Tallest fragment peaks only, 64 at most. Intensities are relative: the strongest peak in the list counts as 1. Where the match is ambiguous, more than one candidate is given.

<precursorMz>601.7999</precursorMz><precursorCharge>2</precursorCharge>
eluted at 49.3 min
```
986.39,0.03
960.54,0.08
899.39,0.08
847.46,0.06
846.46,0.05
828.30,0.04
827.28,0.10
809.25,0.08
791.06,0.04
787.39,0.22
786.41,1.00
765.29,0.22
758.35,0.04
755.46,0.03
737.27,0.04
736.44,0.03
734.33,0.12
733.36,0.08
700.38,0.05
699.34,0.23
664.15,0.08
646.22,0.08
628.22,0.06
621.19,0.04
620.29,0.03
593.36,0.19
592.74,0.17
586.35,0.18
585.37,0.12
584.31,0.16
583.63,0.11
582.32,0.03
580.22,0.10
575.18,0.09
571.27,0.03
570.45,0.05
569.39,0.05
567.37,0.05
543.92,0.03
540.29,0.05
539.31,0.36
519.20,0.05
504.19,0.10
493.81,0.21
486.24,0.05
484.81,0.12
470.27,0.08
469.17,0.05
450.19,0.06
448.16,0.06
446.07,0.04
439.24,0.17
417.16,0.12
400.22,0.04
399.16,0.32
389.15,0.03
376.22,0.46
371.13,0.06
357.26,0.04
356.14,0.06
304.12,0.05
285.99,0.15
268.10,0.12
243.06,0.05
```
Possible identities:
- DTSISC(+57.02)YK(+229.16) (secure)
Elemental formula: C48[13C]4H84N11[15N]O18S; Calculated monoisotopic mass: 1201.5852 Da; Error: +0.1 ppm; Explained intensity: 58%; Bonds covered: 6 of 7; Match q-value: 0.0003; Protein's organism: Homo sapiens; Residues the ladder does not order: D1-T2
Ions assigned:
  285.99 b3-H2O
  304.12 b3
  376.22 y1
  389.15 a4
  399.16 b4-H2O
  400.22 b4-H2O iso1
  417.16 b4
  450.19 y5++
  486.24 b5-H2O
  493.81 y6++
  504.19 b5
  539.31 y2
  540.29 y2 iso1
  592.74 prec-H2O++
  646.22 b6-H2O
  664.15 b6
  699.34 y3
  700.38 y3 iso1
  786.41 y4
  787.39 y4 iso1
  809.25 b7-H2O
  827.28 b7
  828.30 b7 iso1
  899.39 y5
  986.39 y6

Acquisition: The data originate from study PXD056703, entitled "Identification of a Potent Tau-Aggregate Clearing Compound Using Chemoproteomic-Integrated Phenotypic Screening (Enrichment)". The sample was taken from Homo sapiens. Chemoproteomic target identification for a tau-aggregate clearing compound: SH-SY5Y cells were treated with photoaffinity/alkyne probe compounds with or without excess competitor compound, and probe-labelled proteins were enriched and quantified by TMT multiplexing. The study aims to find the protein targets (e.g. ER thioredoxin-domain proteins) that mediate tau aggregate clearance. Sample details: strain: SH-SY5Y; material: cell lysate; extract: streptavidin enrichment of probe-labelled proteins. The digesting enzyme was trypsin. How were the spectra acquired? On Orbitrap Fusion Lumos, using CID. The fragment scans are low resolution (about ±0.5 m/z).